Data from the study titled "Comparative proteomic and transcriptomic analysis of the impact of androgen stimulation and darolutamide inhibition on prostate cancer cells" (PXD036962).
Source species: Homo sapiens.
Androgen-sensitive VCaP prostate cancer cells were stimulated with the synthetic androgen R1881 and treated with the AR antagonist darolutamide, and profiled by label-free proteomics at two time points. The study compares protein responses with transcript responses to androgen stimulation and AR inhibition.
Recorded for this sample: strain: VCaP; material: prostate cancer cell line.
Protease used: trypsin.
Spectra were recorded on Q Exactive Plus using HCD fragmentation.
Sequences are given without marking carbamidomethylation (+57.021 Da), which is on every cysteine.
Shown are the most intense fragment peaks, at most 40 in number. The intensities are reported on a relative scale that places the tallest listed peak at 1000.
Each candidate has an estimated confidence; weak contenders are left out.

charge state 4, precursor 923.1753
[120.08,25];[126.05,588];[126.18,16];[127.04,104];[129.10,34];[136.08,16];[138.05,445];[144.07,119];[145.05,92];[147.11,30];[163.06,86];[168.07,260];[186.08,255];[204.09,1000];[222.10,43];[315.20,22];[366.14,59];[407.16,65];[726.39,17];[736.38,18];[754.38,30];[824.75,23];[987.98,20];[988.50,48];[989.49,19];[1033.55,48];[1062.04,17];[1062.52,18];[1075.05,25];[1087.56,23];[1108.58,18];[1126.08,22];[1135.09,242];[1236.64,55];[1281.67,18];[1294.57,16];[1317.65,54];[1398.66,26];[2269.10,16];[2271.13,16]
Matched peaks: nothing assigned
Possible sequences: unidentified
Precursor neutral mass: 3688.672 Da